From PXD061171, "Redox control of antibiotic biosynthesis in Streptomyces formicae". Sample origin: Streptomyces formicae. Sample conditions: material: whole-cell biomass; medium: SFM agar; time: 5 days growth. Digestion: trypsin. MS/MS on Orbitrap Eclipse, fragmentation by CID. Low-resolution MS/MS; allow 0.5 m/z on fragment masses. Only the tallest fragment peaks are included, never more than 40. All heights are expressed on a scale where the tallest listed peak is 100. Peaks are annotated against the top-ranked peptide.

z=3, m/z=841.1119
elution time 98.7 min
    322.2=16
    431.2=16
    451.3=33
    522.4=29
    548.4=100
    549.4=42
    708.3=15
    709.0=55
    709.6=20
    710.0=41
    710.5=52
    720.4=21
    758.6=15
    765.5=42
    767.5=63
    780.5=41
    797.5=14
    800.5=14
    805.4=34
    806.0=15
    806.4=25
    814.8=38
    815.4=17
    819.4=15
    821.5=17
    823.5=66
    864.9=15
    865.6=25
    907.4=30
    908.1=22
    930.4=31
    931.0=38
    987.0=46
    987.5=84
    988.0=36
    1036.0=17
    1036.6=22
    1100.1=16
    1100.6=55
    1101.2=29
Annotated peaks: y(1)+ +K[TMTpro] at 451.3, y(2)+ +A at 522.4, y(3)+ +W at 708.3, y(4)+ +G at 765.5, b(10)++ at 709.0, b(12)++ +IV at 814.8, b(14)++ +QG at 907.4, b(5)-NH3+ at 758.6, b(12)-H2O++ at 806.0, b(16)++ or y(16)-H2O++ at 1036.0
Suggested sequence: [TMTpro]-QAVGDDTFYDIVQGWAK[TMTpro], 0.90
Calculated monoisotopic mass: 2520.3146 Da | Precursor error: -0.3 ppm | Backbone bonds with an ion: 6 of 16 | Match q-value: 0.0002 | Protein's organism: Streptomyces formicae | Residues whose order the peaks leave open: Q1-D10, I11-V12